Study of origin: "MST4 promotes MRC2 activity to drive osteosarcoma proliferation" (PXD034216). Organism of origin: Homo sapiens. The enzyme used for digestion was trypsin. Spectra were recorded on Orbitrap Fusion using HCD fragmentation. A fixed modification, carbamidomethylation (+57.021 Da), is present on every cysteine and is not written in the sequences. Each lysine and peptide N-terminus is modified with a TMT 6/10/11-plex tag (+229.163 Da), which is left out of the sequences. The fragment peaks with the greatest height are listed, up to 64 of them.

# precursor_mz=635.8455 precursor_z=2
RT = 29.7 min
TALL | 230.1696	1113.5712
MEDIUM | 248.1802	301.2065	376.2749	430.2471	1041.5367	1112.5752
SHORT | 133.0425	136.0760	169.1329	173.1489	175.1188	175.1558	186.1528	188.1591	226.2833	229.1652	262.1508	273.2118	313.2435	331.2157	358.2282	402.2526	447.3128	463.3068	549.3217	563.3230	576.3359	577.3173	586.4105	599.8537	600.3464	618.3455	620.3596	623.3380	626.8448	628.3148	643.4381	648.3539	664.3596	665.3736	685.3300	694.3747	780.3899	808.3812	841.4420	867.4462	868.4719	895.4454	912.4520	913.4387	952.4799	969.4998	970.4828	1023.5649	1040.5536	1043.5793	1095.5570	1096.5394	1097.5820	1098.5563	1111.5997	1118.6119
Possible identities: {"AEFACSK": "99%"}
Modified residues: only the fixed ones; Elemental formula: C50[13C]8H93N11[15N]2O16S; Calculated mass: 1269.6793 Da; Precursor mass error: -2.2 ppm; Intensity explained: 50%; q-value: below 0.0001; Precursor neutral mass: 1269.676 Da; Order not shown by the fragments: none
Fragment annotation:
Imm-C(cam) 133.0425
tag ion 230.1696
a1 273.2118
b1 301.2065
y1 376.2749
a2 402.2526
b2 430.2471
y2 463.3068
a3 549.3217
b3 577.3173
a4 620.3596
y3 623.3380
precursor-H2O++ 626.8448
b4 648.3539
y4 694.3747
a5 780.3899
b5 808.3812
y5 841.4420
y6-H2O 952.4799
y6 970.4828